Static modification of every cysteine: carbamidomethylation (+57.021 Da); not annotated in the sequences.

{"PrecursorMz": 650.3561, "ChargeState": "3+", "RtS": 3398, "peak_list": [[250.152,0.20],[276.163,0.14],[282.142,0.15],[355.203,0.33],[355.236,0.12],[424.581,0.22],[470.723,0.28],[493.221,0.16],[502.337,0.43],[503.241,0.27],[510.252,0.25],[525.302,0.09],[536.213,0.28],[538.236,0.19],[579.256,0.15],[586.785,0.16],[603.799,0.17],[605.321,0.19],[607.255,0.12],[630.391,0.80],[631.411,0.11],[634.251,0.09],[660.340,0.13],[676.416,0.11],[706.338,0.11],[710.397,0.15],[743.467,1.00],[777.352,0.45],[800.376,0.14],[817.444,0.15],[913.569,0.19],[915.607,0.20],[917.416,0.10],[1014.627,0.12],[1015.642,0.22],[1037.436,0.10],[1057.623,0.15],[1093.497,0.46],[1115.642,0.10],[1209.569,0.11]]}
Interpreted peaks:
y2	276.163
LLQ internal	355.236
y4	502.337
b5	536.213
b12-H2O²⁺	538.236
a6	579.256
b13²⁺	603.799
b6	607.255
y5	630.391
b14²⁺	660.340
y6	743.467
b8	777.352
y8	913.569
b10-H2O	917.416
y9	1014.627
b12	1093.497
Ranking:
  DPDHAAVAASTGLLQLLTR, 0.99
Modified residues: none; Calculated mass: 1948.0378 Da; Mass error: +4.4 ppm; Matched intensity: 55%; Cleavages seen: 10 of 18; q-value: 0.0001; Measured neutral mass: 1948.046 Da; Residues whose order the peaks leave open: D1-A5, V7-A8, A9-S10, T18-R19

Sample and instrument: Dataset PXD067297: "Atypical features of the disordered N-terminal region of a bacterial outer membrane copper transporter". Organism: Caulobacter vibrioides NA1000. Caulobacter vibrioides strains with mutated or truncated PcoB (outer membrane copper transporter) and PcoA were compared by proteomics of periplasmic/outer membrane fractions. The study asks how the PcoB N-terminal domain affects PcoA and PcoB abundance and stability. Sample details: strain: NA1000; medium: PYE. The peptides result from digestion with trypsin. Spectrometer: timsTOF Pro.